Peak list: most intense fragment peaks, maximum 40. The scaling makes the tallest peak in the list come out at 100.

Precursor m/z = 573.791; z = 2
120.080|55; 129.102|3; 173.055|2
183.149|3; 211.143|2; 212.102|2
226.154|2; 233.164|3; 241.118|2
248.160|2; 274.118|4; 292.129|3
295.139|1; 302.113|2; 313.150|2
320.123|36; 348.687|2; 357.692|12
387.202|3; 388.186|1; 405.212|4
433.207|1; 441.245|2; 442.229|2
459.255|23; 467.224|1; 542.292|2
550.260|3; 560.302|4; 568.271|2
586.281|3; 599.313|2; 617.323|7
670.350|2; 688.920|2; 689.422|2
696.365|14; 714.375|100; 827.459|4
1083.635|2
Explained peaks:
248.160  y2 +TK
459.255  y4 +PN
560.302  y5 +T
617.323  y6 +G
714.375  y7 +P
357.692  y7++
827.459  y8 +L
173.055  b2 +GD
320.123  b3 +F
433.207  b4 +L
129.102  y1-H2O
441.245  y4-H2O
442.229  y4-NH3
542.292  y5-H2O
599.313  y6-H2O
696.365  y7-H2O
348.687  y7-H2O++
302.113  b3-H2O
292.129  a3
405.212  a4
183.149  LP-CO internal
211.143  LP internal
212.102  PN internal
295.139  TPN-H2O internal
313.150  TPN internal
467.224  PGTPN internal
568.271  PGTPNT internal
120.080  imm. F
What it could be:
1) GDFLPGTPNTK, probability 99%
Share of listed intensity explained: 91%
Bonds covered: 7 of 10
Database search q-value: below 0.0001
Stretches of unproven order: G1-D2, P8-N9, T10-K11

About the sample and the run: The sample comes from Flavobacterium johnsoniae UW101. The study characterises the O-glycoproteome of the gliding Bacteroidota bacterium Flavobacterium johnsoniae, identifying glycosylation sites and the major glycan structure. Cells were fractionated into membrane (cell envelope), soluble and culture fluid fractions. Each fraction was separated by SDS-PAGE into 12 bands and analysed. Sample details: strain: UW101; extract: SDS-PAGE gel bands, trypsin digest. The proteins underwent trypsin digestion. Spectrometer: Orbitrap Fusion Lumos.